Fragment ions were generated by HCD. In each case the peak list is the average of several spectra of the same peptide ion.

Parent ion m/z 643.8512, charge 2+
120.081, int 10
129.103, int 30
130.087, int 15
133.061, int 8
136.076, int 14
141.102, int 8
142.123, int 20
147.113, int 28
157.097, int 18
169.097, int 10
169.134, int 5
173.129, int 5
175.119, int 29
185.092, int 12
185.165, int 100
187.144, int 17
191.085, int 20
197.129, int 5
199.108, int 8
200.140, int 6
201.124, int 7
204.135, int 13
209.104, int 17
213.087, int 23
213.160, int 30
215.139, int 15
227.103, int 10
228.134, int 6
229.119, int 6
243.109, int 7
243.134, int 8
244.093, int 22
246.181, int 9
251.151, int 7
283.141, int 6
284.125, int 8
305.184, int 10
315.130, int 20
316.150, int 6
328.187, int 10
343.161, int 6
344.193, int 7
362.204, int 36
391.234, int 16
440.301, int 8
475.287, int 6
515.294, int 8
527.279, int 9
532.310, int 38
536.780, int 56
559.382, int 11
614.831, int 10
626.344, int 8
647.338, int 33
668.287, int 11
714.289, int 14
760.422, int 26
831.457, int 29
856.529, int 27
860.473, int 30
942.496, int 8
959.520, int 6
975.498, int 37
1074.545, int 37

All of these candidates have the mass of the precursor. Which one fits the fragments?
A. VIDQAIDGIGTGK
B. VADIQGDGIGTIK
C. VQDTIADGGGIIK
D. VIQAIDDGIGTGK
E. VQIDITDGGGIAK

A. Series b and y, matched ions: 14 for A, 3 for B, 3 for C, 9 for D and 3 for E.

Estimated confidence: high, 99%
Fragment ions: 185.165 = a2, 532.310 = y6, 1074.545 = y11, 362.204 = y4, 647.338 = y7, 129.103 = y1-H2O, 213.160 = b2, 831.457 = y9, 147.113 = y1, 760.422 = y8, 244.093 = DQ internal, 315.130 = DQA internal, 130.087 = y1-NH3, 204.135 = y2, 328.187 = b3, 305.184 = y3, 527.279 = b5, 942.496 = y10-NH3, 201.124 = ID-CO internal, 344.193 = y4-H2O, 959.520 = y10, 228.134 = GIG internal, 229.119 = ID internal, 475.287 = y5, 343.161 = DGIG internal